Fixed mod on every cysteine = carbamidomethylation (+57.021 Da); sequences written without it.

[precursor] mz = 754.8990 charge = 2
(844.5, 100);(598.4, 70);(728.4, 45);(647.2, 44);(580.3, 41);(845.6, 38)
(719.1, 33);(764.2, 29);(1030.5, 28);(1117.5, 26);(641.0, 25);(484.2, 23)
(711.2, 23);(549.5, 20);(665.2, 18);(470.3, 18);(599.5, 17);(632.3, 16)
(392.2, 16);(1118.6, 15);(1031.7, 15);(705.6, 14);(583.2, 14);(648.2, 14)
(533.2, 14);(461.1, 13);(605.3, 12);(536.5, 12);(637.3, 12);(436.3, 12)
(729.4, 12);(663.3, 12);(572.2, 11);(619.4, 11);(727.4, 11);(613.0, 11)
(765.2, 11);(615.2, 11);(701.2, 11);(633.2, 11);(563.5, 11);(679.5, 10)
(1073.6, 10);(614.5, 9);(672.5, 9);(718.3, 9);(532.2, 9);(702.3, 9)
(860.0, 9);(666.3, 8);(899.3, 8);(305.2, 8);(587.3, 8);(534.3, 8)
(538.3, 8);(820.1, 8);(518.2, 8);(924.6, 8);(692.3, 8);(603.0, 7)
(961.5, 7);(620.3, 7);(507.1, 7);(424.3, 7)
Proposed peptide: DLYSWVPVLNRF (prob. 99%)
Modified residues: none
Chemical formula: C73H105N17O18
Calculated mass: 1507.7823 Da
Intensity explained: 38%
Cleavages seen: 6 of 11
Protein match: E3 ubiquitin-protein ligase ptr1 (ptr1, O13834)
Position in protein: 55-66
Taxon: Schizosaccharomyces pombe
Observed mass: 1507.783 Da
Order not fixed by the main ion series: D1-L2, P7-L9, N10-F12
Identified fragments:
(844.5, 100) = y7;(598.4, 70) = ?;(728.4, 45) = ?;(647.2, 44) = b5-H2O;(580.3, 41) = ?;(845.6, 38) = y7+i
(719.1, 33) = ?;(764.2, 29) = b6;(1030.5, 28) = y8;(1117.5, 26) = y9;(641.0, 25) = y10^2;(484.2, 23) = ?
(711.2, 23) = ?;(549.5, 20) = ?;(665.2, 18) = b5;(470.3, 18) = ?;(599.5, 17) = ?;(632.3, 16) = ?
(392.2, 16) = b3;(1118.6, 15) = y9+i;(1031.7, 15) = ?;(705.6, 14) = ?;(583.2, 14) = ?;(648.2, 14) = ?
(533.2, 14) = ?;(461.1, 13) = b4-H2O;(605.3, 12) = ?;(536.5, 12) = ?;(637.3, 12) = a5;(436.3, 12) = y3
(729.4, 12) = ?;(663.3, 12) = ?;(572.2, 11) = ?;(619.4, 11) = ?;(727.4, 11) = ?;(613.0, 11) = ?
(765.2, 11) = b6+i;(615.2, 11) = ?;(701.2, 11) = ?;(633.2, 11) = ?;(563.5, 11) = ?;(679.5, 10) = ?
(1073.6, 10) = b9;(614.5, 9) = ?;(672.5, 9) = ?;(718.3, 9) = ?;(532.2, 9) = y4-NH3;(702.3, 9) = ?
(860.0, 9) = ?;(666.3, 8) = b5+i;(899.3, 8) = ?;(305.2, 8) = ?;(587.3, 8) = ?;(534.3, 8) = ?
(538.3, 8) = ?;(820.1, 8) = ?;(518.2, 8) = ?;(924.6, 8) = ?;(692.3, 8) = ?;(603.0, 7) = ?
(961.5, 7) = ?;(620.3, 7) = ?;(507.1, 7) = ?;(424.3, 7) = ?

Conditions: The origin of the sample is Schizosaccharomyces pombe OY26. Experimental condition: strain: oy26; material: whole cell lysate; extract: in-gel digest with AspN. Proteins were subjected to digestion with Asp-N. Fragmentation was carried out by CID, with LTQ Orbitrap Elite as the instrument. Low-resolution MS/MS; allow 0.5 m/z on fragment masses.